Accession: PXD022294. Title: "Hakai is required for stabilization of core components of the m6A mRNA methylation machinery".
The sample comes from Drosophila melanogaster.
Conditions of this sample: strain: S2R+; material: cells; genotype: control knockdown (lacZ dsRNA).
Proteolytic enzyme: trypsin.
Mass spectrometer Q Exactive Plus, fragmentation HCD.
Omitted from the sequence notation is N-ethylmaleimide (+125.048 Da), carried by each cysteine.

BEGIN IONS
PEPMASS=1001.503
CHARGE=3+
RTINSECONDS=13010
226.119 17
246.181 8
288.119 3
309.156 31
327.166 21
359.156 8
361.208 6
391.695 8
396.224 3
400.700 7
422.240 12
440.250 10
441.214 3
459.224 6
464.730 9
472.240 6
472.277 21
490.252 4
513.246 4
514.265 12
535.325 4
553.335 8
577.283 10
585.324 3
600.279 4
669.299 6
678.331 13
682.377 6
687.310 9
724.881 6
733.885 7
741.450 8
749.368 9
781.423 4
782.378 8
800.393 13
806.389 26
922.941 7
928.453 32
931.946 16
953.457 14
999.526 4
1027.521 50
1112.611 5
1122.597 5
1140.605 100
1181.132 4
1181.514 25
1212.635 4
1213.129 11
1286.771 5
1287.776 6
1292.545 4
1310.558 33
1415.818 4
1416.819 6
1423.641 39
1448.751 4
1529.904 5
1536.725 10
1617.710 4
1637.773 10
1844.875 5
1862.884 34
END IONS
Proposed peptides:
#1 HFDLSSIQVLPQTIIECFGATSEDVK (firm, 99%)
Chemical formula: C134H208N32O44S
Calculated mass: 3001.4743 Da
Intensity explained: 84%
Protein match: Cullin-associated NEDD8-dissociated protein 1 (Cand1, Q9VKY2)
Residues: 859-884
Taxon: Drosophila melanogaster
Observed mass: 3001.487 Da
Order taken from the database: H1-L4, P11-Q12, V25-K26
Peaks accounted for:
m/z 226.12: int. PQ
m/z 246.18: y2
m/z 309.16: int. PQT-H2O
m/z 327.17: int. PQT
m/z 361.21: y3
m/z 391.70: b7-H2O^2
m/z 400.70: b7^2
m/z 440.25: int. LPQT
m/z 464.73: b8^2
m/z 472.24: y4-H2O
m/z 490.25: y4
m/z 513.25: b4
m/z 514.27: b9^2
m/z 553.34: int. PQTII
m/z 577.28: y5
m/z 600.28: b5
m/z 669.30: b6-H2O
m/z 678.33: y6
m/z 682.38: int. PQTIIE
m/z 687.31: b6
m/z 724.88: b13-H2O^2
m/z 733.89: b13^2
m/z 749.37: y7
m/z 781.42: b14-H2O^2
m/z 782.38: b7-H2O
m/z 800.39: b7
m/z 806.39: y8
m/z 922.94: y16-H2O^2
m/z 928.45: b8
m/z 931.95: y16^2
m/z 953.46: y9
m/z 999.53: a9
m/z 1027.52: b9
m/z 1112.61: a10
m/z 1122.60: b10-H2O
m/z 1140.61: b10
m/z 1181.51: y10
m/z 1292.55: y11-H2O
m/z 1310.56: y11
m/z 1423.64: y12
m/z 1448.75: b13-H2O
m/z 1536.73: y13
m/z 1637.77: y14
m/z 1844.88: y16-H2O
m/z 1862.88: y16
Likely also present: DTAALLEGYVLIGLVPVEK (2+), giving b3 288.12, b4 359.16, y4 472.28, b6 585.32, y7 741.45, y12 1286.77, y13 1415.82